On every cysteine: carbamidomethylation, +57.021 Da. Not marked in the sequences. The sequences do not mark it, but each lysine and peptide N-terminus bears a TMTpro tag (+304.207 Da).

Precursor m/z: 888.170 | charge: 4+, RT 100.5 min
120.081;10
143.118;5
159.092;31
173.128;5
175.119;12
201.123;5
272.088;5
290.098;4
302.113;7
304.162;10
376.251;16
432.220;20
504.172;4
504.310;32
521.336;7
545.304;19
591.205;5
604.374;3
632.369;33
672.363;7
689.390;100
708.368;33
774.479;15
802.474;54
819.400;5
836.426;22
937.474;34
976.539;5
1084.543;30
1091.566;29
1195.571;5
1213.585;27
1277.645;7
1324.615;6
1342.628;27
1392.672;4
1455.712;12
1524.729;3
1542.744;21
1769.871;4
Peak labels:
| m/z | ion |
|---|---|
| 120.08 | immonium F |
| 159.09 | immonium W |
| 173.13 | internal-IS-CO |
| 175.12 | y1 |
| 201.12 | internal-IS |
| 272.09 | internal-SSD-H2O |
| 290.10 | internal-SSD |
| 302.11 | internal-DW |
| 304.16 | y2 |
| 376.25 | b1 |
| 432.22 | y3 |
| 504.17 | internal-SDWD |
| 504.31 | b2 |
| 545.30 | y4 |
| 604.37 | a3 |
| 632.37 | b3 |
| 672.36 | b4-NH3 |
| 689.39 | b4 |
| 708.37 | y5 |
| 774.48 | a5 |
| 802.47 | b5 |
| 819.40 | y6-NH3 |
| 836.43 | y6 |
| 937.47 | y7 |
| 976.54 | b7 |
| 1084.54 | y8 |
| 1091.57 | b8 |
| 1195.57 | y9-H2O |
| 1213.59 | y9 |
| 1277.65 | b9 |
| 1324.62 | y10-H2O |
| 1342.63 | y10 |
| 1392.67 | b10 |
| 1455.71 | y11 |
| 1524.73 | y12-H2O |
| 1542.74 | y12 |
| 1769.87 | y15 |
Candidates:
1. AQQGISSDWDSDADGGLSLEEFTQYLQER (0.99)
Matched intensity: 97% | Backbone bonds with an ion: 22 of 28 | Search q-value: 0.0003 | Order taken from the database: S11-D14, G15-L17

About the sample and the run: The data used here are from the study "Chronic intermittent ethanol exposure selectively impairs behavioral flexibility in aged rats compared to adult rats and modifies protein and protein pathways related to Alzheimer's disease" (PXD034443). Species: Rattus norvegicus. Experimental condition: material: hippocampus; time: young adult (8 weeks old at start); tmt mix: ethanol gavage and water gavage rats; fraction: 15. Proteins were proteolysed with trypsin. Instrument used: Q Exactive HF.